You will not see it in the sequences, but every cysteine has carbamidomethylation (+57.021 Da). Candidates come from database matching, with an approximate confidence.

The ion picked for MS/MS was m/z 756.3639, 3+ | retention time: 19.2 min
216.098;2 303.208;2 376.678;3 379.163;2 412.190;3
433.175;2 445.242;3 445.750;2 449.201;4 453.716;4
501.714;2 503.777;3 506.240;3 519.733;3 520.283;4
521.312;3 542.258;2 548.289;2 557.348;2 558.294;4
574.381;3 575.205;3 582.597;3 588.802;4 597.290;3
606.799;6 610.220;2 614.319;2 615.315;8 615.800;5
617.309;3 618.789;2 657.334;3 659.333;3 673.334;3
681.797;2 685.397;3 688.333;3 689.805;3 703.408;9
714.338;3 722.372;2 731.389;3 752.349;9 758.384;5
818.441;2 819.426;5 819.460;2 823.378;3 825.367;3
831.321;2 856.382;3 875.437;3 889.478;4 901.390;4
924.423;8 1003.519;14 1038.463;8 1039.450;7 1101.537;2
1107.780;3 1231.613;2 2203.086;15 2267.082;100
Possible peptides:
  YREVM[+15.9949]GATNPENADEGTIRK (prob. 0.99)
Calculated monoisotopic mass: 2266.0648 Da
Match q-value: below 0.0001
Source protein: Nucleoside diphosphate kinase (ndk, B8GW43)
Location: 85-104
Order not fixed by the main ion series: Y1-V4, M5-G6, P10-E11, E15-I18, R19-K20
Annotation: 2267.082 precursor, 1003.519 y(9), 703.408 y(6), 752.349 b(6), 1038.463 b(9), 615.315 y(11)^2+, 924.423 b(8), 606.799 y(11)-NH3^2+, 758.384 y(14)^2+, 889.478 y(8), 453.716 b(8)-H2O^2+, 823.378 b(7), 685.397 y(6)-H2O, 376.678 b(6)^2+, 412.190 b(7)^2+, 445.242 y(8)^2+, 714.338 y(13)-NH3^2+, 519.733 b(9)^2+, 689.805 b(12)^2+, 433.175 internal-EVM[+15.9949]G, 557.348 y(5)-NH3, 303.208 y(2), 818.441 y(7), 548.289 b(4)

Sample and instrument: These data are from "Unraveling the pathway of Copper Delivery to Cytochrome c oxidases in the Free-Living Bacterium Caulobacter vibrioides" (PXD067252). Sample origin: Caulobacter vibrioides NA1000. Recorded for this sample: strain: NA1000; material: whole cells. Proteolysis: trypsin. MS instrument: timsTOF Pro.